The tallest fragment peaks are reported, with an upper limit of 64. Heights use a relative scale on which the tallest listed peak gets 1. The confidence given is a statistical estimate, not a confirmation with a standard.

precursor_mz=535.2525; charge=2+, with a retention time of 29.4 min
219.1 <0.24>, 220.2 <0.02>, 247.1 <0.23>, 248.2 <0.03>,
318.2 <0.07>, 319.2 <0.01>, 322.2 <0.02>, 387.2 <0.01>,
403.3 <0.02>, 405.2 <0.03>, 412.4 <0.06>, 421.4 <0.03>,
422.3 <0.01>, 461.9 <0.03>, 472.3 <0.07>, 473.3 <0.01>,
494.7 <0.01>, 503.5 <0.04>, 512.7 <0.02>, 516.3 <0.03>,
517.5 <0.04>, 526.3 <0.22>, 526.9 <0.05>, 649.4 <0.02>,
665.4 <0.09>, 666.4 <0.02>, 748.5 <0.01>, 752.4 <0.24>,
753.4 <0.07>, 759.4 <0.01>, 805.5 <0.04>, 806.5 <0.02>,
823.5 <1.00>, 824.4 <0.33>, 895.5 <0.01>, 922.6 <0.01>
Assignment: FVASEDVM(+15.99)R
Conf.: very high, 99%
Modifications: oxidation on M8
Elemental formula: C45H72N12O16S
Calculated mass: 1068.4910 Da
Mass error: -0.5 ppm
Cleavages seen: 6 of 8
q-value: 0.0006
Precursor neutral mass: 1068.490 Da
Ions assigned:
219.1 <0.24> = a2, 220.2 <0.02> = ?, 247.1 <0.23> = b2, 248.2 <0.03> = ?,
318.2 <0.07> = b3, 319.2 <0.01> = ?, 322.2 <0.02> = y2, 387.2 <0.01> = ?,
403.3 <0.02> = ?, 405.2 <0.03> = b4, 412.4 <0.06> = y7(2+), 421.4 <0.03> = y3,
422.3 <0.01> = ?, 461.9 <0.03> = y8(2+), 472.3 <0.07> = ?, 473.3 <0.01> = ?,
494.7 <0.01> = ?, 503.5 <0.04> = ?, 512.7 <0.02> = ?, 516.3 <0.03> = b5-H2O,
517.5 <0.04> = ?, 526.3 <0.22> = precursor-H2O(2+), 526.9 <0.05> = ?, 649.4 <0.02> = ?,
665.4 <0.09> = y5, 666.4 <0.02> = y5+i, 748.5 <0.01> = ?, 752.4 <0.24> = y6,
753.4 <0.07> = y6+i, 759.4 <0.01> = ?, 805.5 <0.04> = y7-H2O, 806.5 <0.02> = y7-H2O+i,
823.5 <1.00> = y7, 824.4 <0.33> = y7+i, 895.5 <0.01> = ?, 922.6 <0.01> = ?

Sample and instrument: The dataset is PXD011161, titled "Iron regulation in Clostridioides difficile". Sample species: Clostridioides difficile 050-P50-2011. Sample details: material: cells (cytoplasmic proteome); genotype: wild type; treatment: low iron; dose: 0.2 µM iron; time: exponential growth phase; medium: Clostridium difficile minimal medium (CDMM). Protease: trypsin. These are CID spectra acquired on LTQ Orbitrap Elite. Fragment tolerance: 0.5 m/z.